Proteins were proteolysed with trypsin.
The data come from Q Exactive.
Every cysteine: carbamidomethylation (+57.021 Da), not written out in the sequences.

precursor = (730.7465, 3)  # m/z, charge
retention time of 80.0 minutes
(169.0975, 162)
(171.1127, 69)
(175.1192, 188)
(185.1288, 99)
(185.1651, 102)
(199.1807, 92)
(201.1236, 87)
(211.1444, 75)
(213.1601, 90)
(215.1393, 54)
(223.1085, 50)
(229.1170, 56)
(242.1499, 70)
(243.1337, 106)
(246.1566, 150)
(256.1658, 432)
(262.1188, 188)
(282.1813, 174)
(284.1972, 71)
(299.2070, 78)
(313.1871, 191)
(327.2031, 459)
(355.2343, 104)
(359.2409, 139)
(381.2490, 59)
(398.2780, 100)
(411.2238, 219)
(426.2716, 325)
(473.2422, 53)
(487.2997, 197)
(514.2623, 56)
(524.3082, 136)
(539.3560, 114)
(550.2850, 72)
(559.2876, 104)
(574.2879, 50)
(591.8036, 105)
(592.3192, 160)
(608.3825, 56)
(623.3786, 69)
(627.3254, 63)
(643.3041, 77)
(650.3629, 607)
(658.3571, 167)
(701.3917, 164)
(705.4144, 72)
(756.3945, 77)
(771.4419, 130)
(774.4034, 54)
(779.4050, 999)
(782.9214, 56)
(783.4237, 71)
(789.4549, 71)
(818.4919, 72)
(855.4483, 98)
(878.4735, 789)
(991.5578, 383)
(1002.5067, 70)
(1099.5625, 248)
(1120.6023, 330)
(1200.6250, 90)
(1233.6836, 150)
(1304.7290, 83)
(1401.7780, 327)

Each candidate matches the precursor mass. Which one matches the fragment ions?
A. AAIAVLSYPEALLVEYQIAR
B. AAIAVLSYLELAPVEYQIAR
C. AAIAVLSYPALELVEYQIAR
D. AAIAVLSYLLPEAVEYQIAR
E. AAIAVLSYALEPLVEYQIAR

AAIAVLSYPALELVEYQIAR, labeled C.

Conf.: confident, 99%
Peak annotations:
* 169.0975 = internal PA
* 171.1127 = internal AV
* 175.1192 = y1+
* 185.1288 = internal AI
* 185.1651 = internal VL-CO
* 201.1236 = internal LS
* 213.1601 = internal VL
* 215.1393 = internal LE-CO
* 229.1170 = internal VE
* 242.1499 = internal QI
* 243.1337 = internal LE
* 246.1566 = y2+
* 256.1658 = b3+
* 282.1813 = internal PAL
* 284.1972 = internal IAV
* 299.2070 = a4+
* 313.1871 = internal QIA
* 327.2031 = b4+
* 355.2343 = internal AIAV
* 359.2409 = y3+
* 398.2780 = a5+
* 411.2238 = internal PALE
* 426.2716 = b5+
* 487.2997 = y4+
* 524.3082 = internal PALEL
* 539.3560 = b6+
* 608.3825 = b7-H2O+
* 623.3786 = internal PALELV
* 650.3629 = y5+
* 701.3917 = y12++
* 771.4419 = b8-H2O+
* 774.4034 = y13-NH3++
* 779.4050 = y6+
* 782.9214 = y13++
* 783.4237 = y13++ iso1
* 789.4549 = b8+
* 878.4735 = y7+
* 991.5578 = y8+
* 1120.6023 = y9+
* 1233.6836 = y10+
* 1304.7290 = y11+
* 1401.7780 = y12+
Probably mixed in: FNTPFLDFFWK (2+, m/z 731.37): b2+ 262.1188, y4+ 627.3254, y6+ 855.4483, y7+ 1002.5067, y8+ 1099.5625, y9+ 1200.6250